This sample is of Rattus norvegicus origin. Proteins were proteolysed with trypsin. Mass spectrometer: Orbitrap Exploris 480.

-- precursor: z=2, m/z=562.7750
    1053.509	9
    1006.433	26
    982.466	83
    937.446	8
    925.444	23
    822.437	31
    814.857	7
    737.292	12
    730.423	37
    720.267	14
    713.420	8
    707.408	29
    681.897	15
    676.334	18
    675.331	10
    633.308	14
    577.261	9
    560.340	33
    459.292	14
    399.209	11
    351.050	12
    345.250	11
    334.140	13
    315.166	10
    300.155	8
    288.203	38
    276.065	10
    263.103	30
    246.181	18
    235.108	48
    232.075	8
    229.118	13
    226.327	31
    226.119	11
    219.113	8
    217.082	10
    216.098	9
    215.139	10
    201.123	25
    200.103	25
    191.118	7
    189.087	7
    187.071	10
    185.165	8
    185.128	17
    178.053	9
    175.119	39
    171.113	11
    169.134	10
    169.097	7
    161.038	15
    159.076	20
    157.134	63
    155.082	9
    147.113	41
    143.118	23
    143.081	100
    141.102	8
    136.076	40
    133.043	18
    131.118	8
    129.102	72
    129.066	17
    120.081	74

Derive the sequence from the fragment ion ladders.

The precursor appears at m/z 562.7750 with charge 2+; its neutral mass is 1123.535 Da.

We read the y series from the C-terminus, starting from water plus a proton (19.018):
y1 147.113: +128.095 = K
y2 246.181: +99.068 = V
y3 345.250: +99.069 = V
y4 459.292: +114.042 = N
y5 560.340: +101.048 = T
y6 707.408: +147.068 = F
y7 822.437: +115.029 = D
y8 925.444: +103.007 = C
y9 982.466: +57.022 = G
y10 1053.509: +71.043 = A
Mass difference, last y ion to MH+: 71.03 = A

b fragments, read from the N-terminus, starting with one proton (1.007):
b2 143.081: +142.074 = a mass that would fit A + A
b3 200.103: +57.022 = G

The matched sequence, AAGCDFTNVVK, has a theoretical mass of 1123.533 Da.

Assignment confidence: firm, 99%
Fragment assignments: 143.081 b2 | 982.466 y9 | 120.081 imm. F | 129.102 y1-H2O | 147.113 y1 | 560.340 y5 | 822.437 y7 | 707.408 y6 | 200.103 b3 | 925.444 y8 | 246.181 y2 | 459.292 y4 | 345.250 y3 | 315.166 int(TNV) | 276.065 int(GCD) | 1053.509 y10 | 232.075 int(AGC)